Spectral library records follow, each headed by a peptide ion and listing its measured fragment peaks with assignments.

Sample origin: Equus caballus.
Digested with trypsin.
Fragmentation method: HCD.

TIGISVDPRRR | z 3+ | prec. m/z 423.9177
140.08 ... 13 / 142.12 ... 90 / 143.12 ... 168 <IG-CO internal> /
147.11 ... 15 / 157.11 ... 49 <y1-H2O> / 158.09 ... 23 <y1-NH3> /
159.11 ... 41 / 169.10 ... 15 / 169.13 ... 28 /
171.11 ... 48 <IG internal> / 173.13 ... 23 / 175.12 ... 300 <y1> /
187.11 ... 33 / 187.14 ... 999 <a2> / 199.11 ... 22 /
199.18 ... 14 / 214.64 ... 33 / 215.14 ... 113 <b2> /
227.10 ... 23 / 240.13 ... 27 <GIS-H2O internal> / 244.17 ... 13 <y3++> /
249.16 ... 19 / 253.67 ... 17 / 254.16 ... 77 <PR internal> /
258.14 ... 38 <GIS internal> / 262.67 ... 290 / 263.17 ... 88 /
270.18 ... 12 / 271.19 ... 27 / 271.68 ... 92 /
272.16 ... 52 <b3> / 275.17 ... 22 / 275.66 ... 33 /
283.69 ... 174 / 284.18 ... 441 <y4-NH3++> / 292.69 ... 828 <y4++> /
302.13 ... 38 <SVD internal> / 368.24 ... 95 / 393.24 ... 14 /
410.26 ... 84 <PRR internal> / 411.25 ... 25 / 413.24 ... 14 /
428.27 ... 30 / 434.25 ... 13 <y7-H2O++> / 434.74 ... 27 <y7-NH3++> /
443.25 ... 39 <y7++> / 450.26 ... 50 / 472.24 ... 13 /
486.27 ... 17 / 489.79 ... 14 / 491.28 ... 18 <y8-NH3++> /
498.29 ... 137 / 507.30 ... 60 / 507.80 ... 17 /
510.79 ... 20 / 513.27 ... 15 / 515.86 ... 12 /
519.30 ... 73 <y9-H2O++> / 519.79 ... 206 <y9-NH3++> / 524.34 ... 12 /
525.33 ... 17 / 528.31 ... 370 <y9++> / 542.35 ... 14 /
550.32 ... 27 / 567.35 ... 27 <y4-NH3> / 570.33 ... 14 /
584.38 ... 14 <y4> / 725.40 ... 13 / 799.45 ... 17 /
808.45 ... 11 / 839.48 ... 45 / 851.45 ... 18 /
881.50 ... 34 / 882.49 ... 13 / 899.51 ... 24 /
912.54 ... 12
Confidence: 99%

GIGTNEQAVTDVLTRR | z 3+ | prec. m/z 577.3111
141.07 ... 59 / 141.10 ... 95 / 143.08 ... 195 /
143.12 ... 999 <a2> / 147.11 ... 125 / 155.08 ... 60 /
157.13 ... 101 / 158.09 ... 58 <y1-NH3> / 159.08 ... 162 /
159.09 ... 535 / 166.05 ... 60 / 170.06 ... 261 /
171.11 ... 217 <b2> / 173.13 ... 143 / 175.12 ... 495 <y1> /
185.13 ... 83 / 185.16 ... 187 / 187.09 ... 61 /
187.14 ... 758 / 199.11 ... 87 / 199.18 ... 115 /
201.12 ... 79 / 212.10 ... 49 / 213.16 ... 58 /
215.14 ... 300 / 216.10 ... 85 / 216.14 ... 75 /
226.12 ... 98 / 227.10 ... 85 / 227.18 ... 62 /
234.14 ... 151 / 240.13 ... 62 / 244.09 ... 50 /
244.13 ... 78 / 249.16 ... 88 / 254.15 ... 51 /
256.17 ... 105 / 274.19 ... 56 / 322.71 ... 149 <y5++> /
325.19 ... 62 / 355.07 ... 57 / 420.22 ... 73 /
450.26 ... 59 / 480.29 ... 111 <y8++> / 488.32 ... 53 /
489.26 ... 65 / 491.26 ... 63 / 492.24 ... 58 /
493.25 ... 72 / 515.29 ... 56 / 515.80 ... 246 <y9++> /
528.32 ... 58 <y4-NH3> / 559.32 ... 90 / 562.30 ... 118 /
570.83 ... 57 <y10-H2O++> / 571.32 ... 126 / 579.83 ... 223 <y10++> /
624.34 ... 60 / 627.39 ... 62 <y5-NH3> / 635.35 ... 103 <y11-H2O++> /
644.34 ... 65 / 644.44 ... 143 / 644.86 ... 88 /
646.33 ... 62 / 659.86 ... 78 / 662.31 ... 62 /
672.41 ... 96 / 690.39 ... 79 / 692.86 ... 63 <y12-NH3++> /
695.38 ... 91 / 701.37 ... 241 <y12++> / 738.89 ... 164 /
742.41 ... 56 / 751.90 ... 101 <y13++> / 754.39 ... 56 /
758.40 ... 65 / 763.39 ... 53 / 771.41 ... 183 <y14-H2O++> /
780.41 ... 859 <y14++> / 786.43 ... 58 / 795.43 ... 51 /
801.44 ... 55 / 809.40 ... 66 / 824.37 ... 67 /
825.37 ... 135 / 838.35 ... 91 / 839.36 ... 55 /
843.47 ... 162 <y7-NH3> / 893.45 ... 49 / 897.92 ... 82 /
898.52 ... 106 / 899.50 ... 98 / 903.51 ... 65 /
907.46 ... 80 / 938.46 ... 97 / 940.49 ... 86 /
942.53 ... 60 <y8-NH3> / 949.39 ... 92 / 1004.55 ... 108 /
1013.58 ... 59 <y9-NH3>
Confidence: 99%

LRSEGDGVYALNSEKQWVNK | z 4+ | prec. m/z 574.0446
147.04 ... 31 / 147.11 ... 132 <y1> / 157.10 ... 30 <GV internal> /
157.13 ... 172 <AL-CO internal> / 159.09 ... 121 <imm W> / 162.09 ... 25 /
173.06 ... 40 <GD internal> / 183.11 ... 49 / 184.07 ... 25 <NS-H2O internal> /
184.11 ... 35 / 185.13 ... 62 <AL internal> / 187.14 ... 83 /
189.09 ... 60 <SE-CO internal> / 202.08 ... 62 <NS internal> / 207.11 ... 402 <YA-CO internal> /
209.09 ... 97 / 211.11 ... 26 / 215.14 ... 28 /
217.08 ... 72 <SE internal> / 222.12 ... 33 / 226.12 ... 208 /
228.13 ... 72 <LN internal> / 235.11 ... 289 <YA internal> / 235.14 ... 24 /
240.13 ... 59 / 243.15 ... 39 <y2-H2O> / 244.13 ... 126 <y2-NH3> /
253.17 ... 236 <b2-NH3> / 261.16 ... 384 <y2> / 270.19 ... 87 <b2> /
283.14 ... 34 / 287.15 ... 25 / 299.17 ... 37 <ALN internal> /
313.11 ... 30 <NSE-H2O internal> / 315.14 ... 38 / 329.23 ... 25 <a3> /
331.12 ... 40 <NSE internal> / 348.19 ... 25 <YAL internal> / 357.22 ... 32 <b3> /
360.22 ... 93 <y3> / 368.19 ... 25 / 375.70 ... 28 /
384.70 ... 102 / 414.21 ... 41 / 442.19 ... 33 /
458.27 ... 60 <a4> / 473.24 ... 29 <SEKQ internal> / 486.27 ... 131 <b4> /
509.77 ... 31 <y8++> / 525.28 ... 42 <b5-H2O> / 542.31 ... 46 <KQWV internal> /
543.29 ... 124 <b5> / 545.23 ... 27 / 546.30 ... 122 <y4> /
558.28 ... 32 <y9-NH3++> / 560.32 ... 99 / 561.31 ... 28 /
566.79 ... 76 <y9++> / 569.27 ... 34 / 570.25 ... 46 /
586.33 ... 75 / 587.26 ... 40 / 602.25 ... 27 /
623.34 ... 69 <y10++> / 623.83 ... 40 / 640.30 ... 76 <b6-H2O> /
655.32 ... 35 / 656.35 ... 39 / 657.34 ... 66 <y5-NH3> /
658.31 ... 586 <b6> / 658.85 ... 71 <y11++> / 670.32 ... 29 /
671.35 ... 30 / 674.36 ... 69 <y5> / 687.34 ... 154 <a7> /
697.32 ... 60 <b7-H2O> / 698.32 ... 39 <b7-NH3> / 700.36 ... 33 /
712.36 ... 28 / 715.34 ... 999 <b7> / 740.38 ... 51 <y12++> /
753.38 ... 32 / 758.38 ... 34 / 768.40 ... 115 /
771.40 ... 48 / 773.36 ... 34 / 786.41 ... 355 <a8> /
796.39 ... 48 <b8-H2O> / 802.46 ... 67 <y6> / 814.40 ... 205 <b8> /
855.40 ... 29 / 872.42 ... 35 / 931.49 ... 43 <y7> /
934.46 ... 37 / 949.47 ... 28 / 985.49 ... 28 /
1018.53 ... 90 <y8> / 1020.52 ... 28 / 1115.55 ... 40 <y9-NH3> /
1132.57 ... 79 <y9>
Confidence: 99%